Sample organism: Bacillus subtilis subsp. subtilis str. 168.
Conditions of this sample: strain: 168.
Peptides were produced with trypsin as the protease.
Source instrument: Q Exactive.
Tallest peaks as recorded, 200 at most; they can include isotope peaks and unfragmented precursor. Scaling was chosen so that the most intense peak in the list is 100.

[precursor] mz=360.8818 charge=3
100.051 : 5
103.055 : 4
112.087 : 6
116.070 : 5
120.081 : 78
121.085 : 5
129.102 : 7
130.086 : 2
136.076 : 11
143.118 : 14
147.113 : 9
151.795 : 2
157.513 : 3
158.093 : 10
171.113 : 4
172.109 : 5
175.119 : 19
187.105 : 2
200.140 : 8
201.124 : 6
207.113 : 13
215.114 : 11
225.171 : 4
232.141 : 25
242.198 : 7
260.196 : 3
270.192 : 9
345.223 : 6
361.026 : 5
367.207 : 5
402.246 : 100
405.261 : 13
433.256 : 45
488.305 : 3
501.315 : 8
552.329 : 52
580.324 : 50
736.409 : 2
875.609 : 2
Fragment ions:
112.087 imm(R-17)
120.081 imm(F)
121.085 imm(F) M+1
136.076 imm(Y)
143.118 internal GL-28
158.093 y1-17
171.113 internal GL
175.119 y1
215.114 y2-17
232.141 y2
242.198 a2
270.192 b2
345.223 y3
402.246 y4
405.261 a3
433.256 b3
501.315 y5
552.329 a4
580.324 b4
736.409 b6
Leading candidate: RIYFVGLGR (confidence 0.99)
PTMs: none; Molecular formula: C51H81N15O11; Theoretical neutral mass: 1079.6240 Da; Precursor error: -0.4 ppm; Explained intensity: 84%; Backbone bonds with an ion: 7 of 8; Neutral mass: 1079.624 Da